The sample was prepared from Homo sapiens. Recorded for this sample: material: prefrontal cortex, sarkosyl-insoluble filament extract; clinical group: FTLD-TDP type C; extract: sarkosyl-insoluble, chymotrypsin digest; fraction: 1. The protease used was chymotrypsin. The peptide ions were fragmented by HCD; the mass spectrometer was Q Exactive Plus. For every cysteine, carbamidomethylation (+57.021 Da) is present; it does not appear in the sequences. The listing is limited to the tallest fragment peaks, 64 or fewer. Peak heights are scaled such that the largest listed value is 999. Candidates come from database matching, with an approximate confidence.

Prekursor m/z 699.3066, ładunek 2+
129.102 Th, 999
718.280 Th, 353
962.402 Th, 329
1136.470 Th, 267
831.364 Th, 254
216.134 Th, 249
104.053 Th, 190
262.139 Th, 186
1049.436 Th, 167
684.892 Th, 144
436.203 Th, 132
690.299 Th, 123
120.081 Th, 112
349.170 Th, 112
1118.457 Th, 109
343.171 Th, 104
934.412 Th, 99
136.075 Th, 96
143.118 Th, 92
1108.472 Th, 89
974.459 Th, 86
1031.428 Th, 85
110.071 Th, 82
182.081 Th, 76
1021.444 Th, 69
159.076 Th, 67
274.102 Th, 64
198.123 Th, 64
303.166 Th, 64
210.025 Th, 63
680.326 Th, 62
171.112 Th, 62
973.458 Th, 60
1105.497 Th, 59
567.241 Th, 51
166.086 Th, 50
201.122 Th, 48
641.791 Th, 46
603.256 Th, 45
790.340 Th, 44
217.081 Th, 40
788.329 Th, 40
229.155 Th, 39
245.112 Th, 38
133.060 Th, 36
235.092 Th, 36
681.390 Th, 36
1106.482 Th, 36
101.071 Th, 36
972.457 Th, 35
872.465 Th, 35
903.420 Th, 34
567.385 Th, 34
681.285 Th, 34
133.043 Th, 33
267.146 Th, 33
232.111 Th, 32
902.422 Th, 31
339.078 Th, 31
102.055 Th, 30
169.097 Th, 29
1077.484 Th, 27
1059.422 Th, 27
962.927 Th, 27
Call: RADMEDLMSSKD
Assignment confidence: 0.99
Elemental formula: C54H92N16O23S2; Error: +1.7 ppm; Bonds covered: 7 of 11; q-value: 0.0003; Protein: Myosin-10 (MYH10, P35580); Species: Homo sapiens; Observed mass: 1396.599 Da; Termini: one end was not made by the enzyme; Order not fixed by the main ion series: R1-D3, M4-E5, K11-D12
Interpreted peaks:
| m/z | ion |
|---|---|
| 102.055 | imm. E |
| 104.053 | imm. M |
| 198.123 | int(SK-H2O) |
| 216.134 | int(SK) |
| 245.112 | y2-NH3 |
| 262.139 | y2 |
| 303.166 | int(SSK) |
| 343.171 | b3 |
| 349.170 | y3 |
| 436.203 | y4 |
| 567.241 | y5 |
| 603.256 | b5 |
| 680.326 | y6 |
| 690.299 | parent-H2O 2+ |
| 718.280 | b6 |
| 831.364 | b7 |
| 934.412 | a8 |
| 962.402 | b8 |
| 1021.444 | a9 |
| 1031.428 | b9-H2O |
| 1049.436 | b9 |
| 1108.472 | a10 |
| 1118.457 | b10-H2O |
| 1136.470 | b10 |